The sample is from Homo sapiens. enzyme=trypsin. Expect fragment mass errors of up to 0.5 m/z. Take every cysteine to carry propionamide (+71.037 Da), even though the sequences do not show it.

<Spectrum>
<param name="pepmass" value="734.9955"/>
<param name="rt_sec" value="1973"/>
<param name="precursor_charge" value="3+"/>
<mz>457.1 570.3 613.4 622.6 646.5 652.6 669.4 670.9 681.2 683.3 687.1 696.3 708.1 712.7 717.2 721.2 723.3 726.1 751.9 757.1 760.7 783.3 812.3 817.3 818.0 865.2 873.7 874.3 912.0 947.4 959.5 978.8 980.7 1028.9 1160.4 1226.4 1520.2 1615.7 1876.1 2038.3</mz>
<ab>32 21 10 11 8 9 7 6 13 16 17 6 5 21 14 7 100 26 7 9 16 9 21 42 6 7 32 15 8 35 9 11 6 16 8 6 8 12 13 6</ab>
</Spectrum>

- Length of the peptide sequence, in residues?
  17 residues in total.

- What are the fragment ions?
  [(457.1, "y3"), (570.3, "y4"), (622.6, "b10++"), (646.5, "y10++"), (683.3, "y5"), (696.3, "b11++"), (751.9, "b12-H2O++"), (760.7, "b12++"), (783.3, "b6"), (812.3, "y6"), (817.3, "b13++"), (873.7, "b14++"), (947.4, "b15++"), (959.5, "y7"), (978.8, "y15-NH3++ or y15-H2O++"), (1028.9, "b16++ or y16-H2O++"), (1160.4, "y9"), (1226.4, "b10-H2O"), (1615.7, "b13-H2O")]

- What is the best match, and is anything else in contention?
  * QTFENYEMNSFEILM(ox)YK	99%

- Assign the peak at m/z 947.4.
  Assignment for m/z 947.4: b15++, i.e. the first 15 residues (QTFENYEMNSFEILM), charge 2+.

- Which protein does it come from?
  Voltage-gated delayed rectifier potassium channel KCNH1 (KCNH1, O95259), residues 85 to 101.